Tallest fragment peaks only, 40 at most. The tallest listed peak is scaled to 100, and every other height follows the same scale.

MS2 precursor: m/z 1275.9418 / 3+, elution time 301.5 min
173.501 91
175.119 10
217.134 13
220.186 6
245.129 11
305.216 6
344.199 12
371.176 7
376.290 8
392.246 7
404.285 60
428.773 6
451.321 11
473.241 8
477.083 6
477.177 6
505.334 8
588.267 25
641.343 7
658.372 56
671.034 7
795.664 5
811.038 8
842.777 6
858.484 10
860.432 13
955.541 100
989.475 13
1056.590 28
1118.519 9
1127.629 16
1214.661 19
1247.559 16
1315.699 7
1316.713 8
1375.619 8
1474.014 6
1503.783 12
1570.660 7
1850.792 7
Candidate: (tmtpro)-VPDDEEEEQTC(cam)PFVEDVTSTSATPSLPLC(cam)LR (confidence 99%)
Mods: a TMTpro tag on the N-terminus, carbamidomethylation on C11 and carbamidomethylation on C29
Error: +2.7 ppm
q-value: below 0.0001
From protein: Phosphatase and actin regulator 4 (Phactr4, Q501J7)
Protein's organism: Mus musculus
Peak assignments:
mz,ion
955.541,y(8)
404.285,b(1)
658.372,y(5)
1056.590,y(9)
588.267,int PFVED
1214.661,y(11)
1247.559,b(8)
1127.629,y(10)
860.432,b(5)
989.475,b(6)
217.134,int PF-CO
1503.783,y(14)
344.199,int PFV
245.129,int PF
858.484,y(7)
175.119,y(1)
1118.519,b(7)
473.241,int PFVE
376.290,a(1)
1316.713,y(12) 13C
1375.619,b(9)
1315.699,y(12)
641.343,y(5)-NH3
371.176,int PLC(cam)
305.216,cleaved tag

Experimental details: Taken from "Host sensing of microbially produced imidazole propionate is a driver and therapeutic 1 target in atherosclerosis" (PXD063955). The sample was sourced from Mus musculus. Protease: trypsin. Instrument: Orbitrap Fusion; fragmentation: HCD.